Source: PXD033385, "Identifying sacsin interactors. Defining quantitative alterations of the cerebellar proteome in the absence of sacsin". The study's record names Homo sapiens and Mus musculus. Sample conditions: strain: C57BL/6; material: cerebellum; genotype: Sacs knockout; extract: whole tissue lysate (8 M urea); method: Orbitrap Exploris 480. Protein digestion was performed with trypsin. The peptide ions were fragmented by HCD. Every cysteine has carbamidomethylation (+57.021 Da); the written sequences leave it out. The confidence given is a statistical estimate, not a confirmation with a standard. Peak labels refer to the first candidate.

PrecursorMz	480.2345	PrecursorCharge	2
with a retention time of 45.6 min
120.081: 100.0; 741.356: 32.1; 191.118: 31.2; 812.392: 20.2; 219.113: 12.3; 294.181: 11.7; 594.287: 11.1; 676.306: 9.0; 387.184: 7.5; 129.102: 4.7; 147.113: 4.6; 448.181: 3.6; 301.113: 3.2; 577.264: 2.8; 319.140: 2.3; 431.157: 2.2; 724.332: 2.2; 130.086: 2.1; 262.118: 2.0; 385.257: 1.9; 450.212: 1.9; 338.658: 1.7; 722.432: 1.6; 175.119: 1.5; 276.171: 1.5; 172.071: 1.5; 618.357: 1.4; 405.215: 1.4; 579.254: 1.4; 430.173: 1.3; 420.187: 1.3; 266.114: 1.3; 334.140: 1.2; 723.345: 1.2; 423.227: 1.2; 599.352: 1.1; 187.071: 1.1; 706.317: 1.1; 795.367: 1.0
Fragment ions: [(147.113, "y1"), (294.181, "y2"), (423.227, "y3"), (594.287, "y5"), (741.356, "y6"), (812.392, "y7"), (219.113, "b2"), (129.102, "y1-H2O"), (130.086, "y1-NH3"), (276.171, "y2-H2O"), (405.215, "y3-H2O"), (577.264, "y5-NH3"), (723.345, "y6-H2O"), (724.332, "y6-NH3"), (795.367, "y7-NH3"), (191.118, "a2"), (172.071, "int NG"), (187.071, "int GE"), (262.118, "int FN"), (301.113, "int NGE"), (319.140, "int FNG"), (334.140, "int GEF"), (448.181, "int FNGE"), (120.081, "Imm-F")]
Suggested sequence: FAFNGEFK - 99%
Molecular formula: C47H62N10O12
Theoretical neutral mass: 958.4549 Da
Precursor mass error: -0.4 ppm
Bond coverage: 6 of 7
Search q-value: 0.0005
Measured neutral mass: 958.454 Da
Order taken from the database: N4-G5